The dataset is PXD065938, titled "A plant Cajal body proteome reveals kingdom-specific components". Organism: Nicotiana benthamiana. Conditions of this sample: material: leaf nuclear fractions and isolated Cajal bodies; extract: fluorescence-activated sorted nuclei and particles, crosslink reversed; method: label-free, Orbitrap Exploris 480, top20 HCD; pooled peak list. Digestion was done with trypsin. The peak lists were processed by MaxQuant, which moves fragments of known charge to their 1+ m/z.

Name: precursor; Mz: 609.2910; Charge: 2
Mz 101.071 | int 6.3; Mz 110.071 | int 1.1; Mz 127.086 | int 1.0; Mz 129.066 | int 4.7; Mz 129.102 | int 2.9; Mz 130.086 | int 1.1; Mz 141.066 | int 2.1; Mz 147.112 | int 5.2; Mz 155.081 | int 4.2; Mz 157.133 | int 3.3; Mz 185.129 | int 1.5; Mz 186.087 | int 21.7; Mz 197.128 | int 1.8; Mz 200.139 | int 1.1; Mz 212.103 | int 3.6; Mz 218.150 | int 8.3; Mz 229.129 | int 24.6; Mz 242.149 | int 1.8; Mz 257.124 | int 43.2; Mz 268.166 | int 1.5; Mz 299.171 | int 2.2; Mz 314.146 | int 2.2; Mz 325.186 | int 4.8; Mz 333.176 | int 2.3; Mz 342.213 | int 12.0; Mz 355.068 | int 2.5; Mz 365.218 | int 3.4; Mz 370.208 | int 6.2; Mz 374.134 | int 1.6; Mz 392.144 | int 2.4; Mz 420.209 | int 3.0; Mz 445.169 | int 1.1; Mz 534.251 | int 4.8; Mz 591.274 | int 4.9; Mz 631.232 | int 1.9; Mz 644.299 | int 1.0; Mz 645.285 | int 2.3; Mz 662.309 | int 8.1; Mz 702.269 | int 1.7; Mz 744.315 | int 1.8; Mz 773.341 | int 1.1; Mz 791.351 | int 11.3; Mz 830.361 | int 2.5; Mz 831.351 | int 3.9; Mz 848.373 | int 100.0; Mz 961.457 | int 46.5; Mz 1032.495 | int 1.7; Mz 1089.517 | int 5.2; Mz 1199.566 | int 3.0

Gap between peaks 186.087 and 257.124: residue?
Peak-to-peak difference 71.037; matches alanine (A), residue mass 71.037.

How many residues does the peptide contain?
It has 13 residues.

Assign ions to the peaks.
y1 147.112
y2 218.150
y3 333.176
y4 420.209
y5 534.251
y6 662.309
y7 791.351
y8 848.373
y9 961.457
y10 1032.495
y11 1089.517
b2 129.066
b3 186.087
b4 257.124
b5 370.208
y1-H2O 129.102
y1-NH3 130.086
y2-H2O 200.139
y6-H2O 644.299
y6-NH3 645.285
y7-H2O 773.341
y8-H2O 830.361
y8-NH3 831.351
a2 101.071
a4 229.129
a5 342.213
internal AI-CO 157.133
internal AI 185.129
internal GAI 242.149
internal GAIG 299.171
internal QNSD 445.169

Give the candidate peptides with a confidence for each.
GAGAIGEQNSDAK, 0.99